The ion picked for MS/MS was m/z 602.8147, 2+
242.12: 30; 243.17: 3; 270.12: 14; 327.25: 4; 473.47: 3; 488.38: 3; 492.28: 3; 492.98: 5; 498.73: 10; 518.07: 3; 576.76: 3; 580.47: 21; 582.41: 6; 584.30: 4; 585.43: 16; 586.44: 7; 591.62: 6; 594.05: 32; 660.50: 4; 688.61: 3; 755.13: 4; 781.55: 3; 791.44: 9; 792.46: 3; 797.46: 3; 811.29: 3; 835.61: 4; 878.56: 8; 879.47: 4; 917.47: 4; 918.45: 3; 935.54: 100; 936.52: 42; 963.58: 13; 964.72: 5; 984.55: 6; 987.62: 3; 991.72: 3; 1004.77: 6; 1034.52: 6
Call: [Carbamidomethyl]-LVGSMDDVIAK
Conf.: 80%
Observed mass: 1203.615 Da
Peaks accounted for:
242.12,a2+
270.12,b2+
327.25,b3+
518.07,y10++
594.05,p-H2O++
791.44,y7+
792.46,y7+ iso1
878.56,y8+
879.47,y8+ iso1
917.47,y9-H2O+
935.54,y9+
936.52,y9+ iso1
987.62,b9+
1034.52,y10+

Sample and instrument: The specimen is from Staphylococcus aureus subsp. aureus str. Newman. Conditions of this sample: strain: Newman; material: cells; medium: chemically defined medium without methionine; treatment: methionine addition after methionine deprivation; dose: 10 mM methionine. The proteins were cleaved with trypsin. MS2 resolution: low (0.5 m/z tolerance).